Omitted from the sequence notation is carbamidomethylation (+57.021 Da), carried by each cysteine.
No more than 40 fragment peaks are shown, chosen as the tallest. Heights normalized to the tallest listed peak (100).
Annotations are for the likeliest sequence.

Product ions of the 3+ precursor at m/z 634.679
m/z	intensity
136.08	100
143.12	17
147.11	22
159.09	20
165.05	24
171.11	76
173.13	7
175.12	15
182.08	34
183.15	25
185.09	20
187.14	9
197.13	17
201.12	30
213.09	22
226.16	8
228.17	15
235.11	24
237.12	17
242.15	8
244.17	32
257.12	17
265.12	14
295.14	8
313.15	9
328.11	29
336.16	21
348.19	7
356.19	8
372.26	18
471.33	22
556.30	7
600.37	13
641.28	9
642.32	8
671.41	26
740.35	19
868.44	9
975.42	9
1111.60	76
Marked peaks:
147.11  y1
244.17  y2
372.26  y3
471.33  y4
600.37  y5
671.41  y6
1111.60  y10
556.30  y10^2+
171.11  b2
242.15  b3
226.16  y2-H2O
143.12  a2
185.09  PD-CO internal
213.09  PD internal
228.17  VK internal
235.11  YA internal
237.12  TY-CO internal
265.12  TY internal
328.11  PDD internal
336.16  TYA internal
348.19  YAL internal
641.28  PDDLAE internal
136.08  Y immonium
First choice: IGATTYALPDDLAEVKPK
Confidence: 99%
Mods: none
Calculated mass: 1901.0146 Da
Cleavages seen: 9 of 17
Observed mass: 1901.015 Da
Stretches of unproven order: I1-G2, T4-L8, P9-L12

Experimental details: Protease used: trypsin. Source instrument: Q Exactive.